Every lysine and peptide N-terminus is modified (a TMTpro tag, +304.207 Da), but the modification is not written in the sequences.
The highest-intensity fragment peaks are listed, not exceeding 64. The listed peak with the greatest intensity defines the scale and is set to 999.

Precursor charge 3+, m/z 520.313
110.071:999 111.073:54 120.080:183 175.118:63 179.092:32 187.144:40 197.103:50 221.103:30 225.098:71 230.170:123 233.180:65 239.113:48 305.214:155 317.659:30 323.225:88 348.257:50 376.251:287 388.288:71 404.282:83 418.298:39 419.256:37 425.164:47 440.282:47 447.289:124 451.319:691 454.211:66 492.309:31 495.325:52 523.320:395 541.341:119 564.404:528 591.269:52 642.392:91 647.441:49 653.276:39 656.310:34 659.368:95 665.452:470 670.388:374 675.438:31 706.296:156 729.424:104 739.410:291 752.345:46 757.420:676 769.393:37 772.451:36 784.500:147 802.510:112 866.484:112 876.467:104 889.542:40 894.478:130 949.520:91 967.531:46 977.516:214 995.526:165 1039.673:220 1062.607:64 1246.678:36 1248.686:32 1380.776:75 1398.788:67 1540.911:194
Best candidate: AFFSHTIK
ID confidence: confident
Not ruled out: none
PTMs: only the fixed ones | Elemental formula: C62[13C]14H117N13[15N]4O17 | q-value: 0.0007 | Source protein: Alpha-aminoadipic semialdehyde synthase, mitochondrial (Aass, Q99K67) | Location: 107-114 | Protein's organism: Mus musculus | Measured neutral mass: 1557.917 Da
Matched peaks:
y1	451.319
y2	564.404
y3	665.452
y4	802.510
y5	889.542
b1	376.251
b2	523.320
b3	670.388
b4	757.420
b5	894.478
b6	995.526
y3-H2O	647.441
y4-H2O	784.500
b4-H2O	739.410
b5-H2O	876.467
b6-H2O	977.516
a1	348.257
a2	495.325
a3	642.392
a4	729.424
a5	866.484
a6	967.531
int(SH-CO)	197.103
int(HT-H2O)	221.103
int(SH)	225.098
int(HT)	239.113
H immonium	110.071
F immonium	120.080
intact tag	305.214
H immonium isotope	111.073

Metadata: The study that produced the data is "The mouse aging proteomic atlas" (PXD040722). The sample analysed here came from Mus musculus. Conditions of this sample: strain: C57BL/6J; genotype: wild type; mixed in run: ages 6, 15, 24 and 30 months. Protein cleavage by trypsin. The mass spectrometer used for acquisition was Orbitrap Fusion Lumos.